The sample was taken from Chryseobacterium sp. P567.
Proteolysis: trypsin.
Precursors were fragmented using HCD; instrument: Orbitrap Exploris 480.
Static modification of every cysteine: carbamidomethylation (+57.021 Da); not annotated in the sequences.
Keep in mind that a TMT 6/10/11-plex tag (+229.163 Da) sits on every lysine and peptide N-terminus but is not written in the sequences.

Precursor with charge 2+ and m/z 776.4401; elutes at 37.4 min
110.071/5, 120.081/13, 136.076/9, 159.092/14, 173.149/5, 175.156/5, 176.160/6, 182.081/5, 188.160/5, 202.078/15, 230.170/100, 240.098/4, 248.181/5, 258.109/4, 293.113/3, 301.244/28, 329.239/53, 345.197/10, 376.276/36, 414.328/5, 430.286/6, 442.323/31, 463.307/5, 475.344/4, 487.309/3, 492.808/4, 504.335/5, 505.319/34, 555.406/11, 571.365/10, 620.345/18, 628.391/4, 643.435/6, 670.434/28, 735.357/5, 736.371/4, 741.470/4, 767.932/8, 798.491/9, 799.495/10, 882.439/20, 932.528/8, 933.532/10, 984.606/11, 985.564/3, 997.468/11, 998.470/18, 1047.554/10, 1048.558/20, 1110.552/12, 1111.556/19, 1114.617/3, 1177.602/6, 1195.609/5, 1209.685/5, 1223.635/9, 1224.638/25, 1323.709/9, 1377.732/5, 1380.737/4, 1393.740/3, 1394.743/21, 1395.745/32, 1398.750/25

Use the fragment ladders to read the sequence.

The precursor at m/z 776.4401 with charge 2+ has a neutral mass of 1550.866 Da.

Series: y; read from: C-terminus; start: water plus a proton (19.018):
y1 376.276: +357.258 = K(+229.16)
y2 505.319: +129.043 = E
y3 620.345: +115.026 = D
y5 882.439: +262.094 = perhaps D + F, or M + M (order unknown)
y6 997.468: +115.029 = D
y7 1110.552: +113.084 = L/I
y8 1223.635: +113.083 = L/I
MH+ minus the last y ion: 328.24 = V with the terminal +229.16

b ions read from the N-terminal end; the starting point is a proton (1.007):
b1 329.239: +328.232 = V with the terminal +229.16
b2 442.323: +113.084 = L/I
b3 555.406: +113.083 = L/I
b4 670.434: +115.028 = D
b6 932.528: +262.094 = perhaps D + F, or M + M (order unknown)
b7 1047.554: +115.026 = D
Taking water and the last b ion from MH+ leaves 486.31 = perhaps E + K(+229.16) (order unknown)

Putting the steps together: VLLD[262.094]DEK. This is not a full sequence. L stands for leucine or isoleucine, which have the same mass.

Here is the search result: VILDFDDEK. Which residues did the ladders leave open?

Gap 262.094 -> FD (262.095)
Its calculated mass is 1550.860 Da, and the precursor gives 1550.866.

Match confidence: firm, 99%
Peak assignments: {"230.170": "cleaved tag", "329.239": "b1", "376.276": "y1", "505.319": "y2", "442.323": "b2", "301.244": "a1", "670.434": "b4", "882.439": "y5", "620.345": "y3", "120.081": "immonium F", "1110.552": "y7", "555.406": "b3", "997.468": "y6", "1047.554": "b7", "799.495": "b5-18", "1223.635": "y8", "932.528": "b6", "414.328": "a2", "487.309": "y2-18"}